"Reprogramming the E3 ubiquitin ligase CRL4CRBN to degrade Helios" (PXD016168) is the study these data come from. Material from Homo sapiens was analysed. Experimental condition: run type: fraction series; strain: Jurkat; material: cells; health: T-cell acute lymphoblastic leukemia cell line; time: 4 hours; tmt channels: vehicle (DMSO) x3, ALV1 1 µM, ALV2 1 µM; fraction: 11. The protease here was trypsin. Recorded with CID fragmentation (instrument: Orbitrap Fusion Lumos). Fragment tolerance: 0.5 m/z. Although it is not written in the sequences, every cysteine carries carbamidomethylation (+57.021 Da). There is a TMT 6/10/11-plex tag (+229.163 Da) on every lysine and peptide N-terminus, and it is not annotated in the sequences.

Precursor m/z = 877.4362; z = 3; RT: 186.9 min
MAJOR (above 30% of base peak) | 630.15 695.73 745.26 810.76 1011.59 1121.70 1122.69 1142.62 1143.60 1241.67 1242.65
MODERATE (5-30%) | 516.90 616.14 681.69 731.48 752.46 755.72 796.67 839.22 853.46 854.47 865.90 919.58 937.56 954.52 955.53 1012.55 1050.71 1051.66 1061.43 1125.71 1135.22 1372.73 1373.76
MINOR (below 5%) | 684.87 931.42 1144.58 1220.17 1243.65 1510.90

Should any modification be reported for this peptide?
The answer is no.

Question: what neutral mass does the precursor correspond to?
That works out to 2629.287 Da: (m/z − 1.00728) × 3.

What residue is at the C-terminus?
R (arginine).

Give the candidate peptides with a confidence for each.
FELGSSSIAHMVMGTTNQFSTR
Est. probability: 0.99
Also possible: none close

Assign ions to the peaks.
y6 752.46 | y7 853.46 | y8 954.52 | y9 1011.59 | y10 1142.62 | y11 1241.67 | y12 1372.73 | y13²⁺ 755.72 | b8 1050.71 | b9 1121.70 | b10²⁺ 630.15 | b11²⁺ 695.73 | b12²⁺ 745.26 | b13²⁺ 810.76 | b14²⁺ 839.22 | b18²⁺ 1061.43 | b7-H2O 919.58 | y7 M+1 854.47 | y9 M+1 1012.55 | b8 M+1 1051.66 | b9 M+1 1122.69 | y10 M+1 1143.60 | y11 M+1 1242.65

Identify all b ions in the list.
b8, b9, b10, b11, b12, b13, b14 and b18.

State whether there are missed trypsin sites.
Missed sites: 0.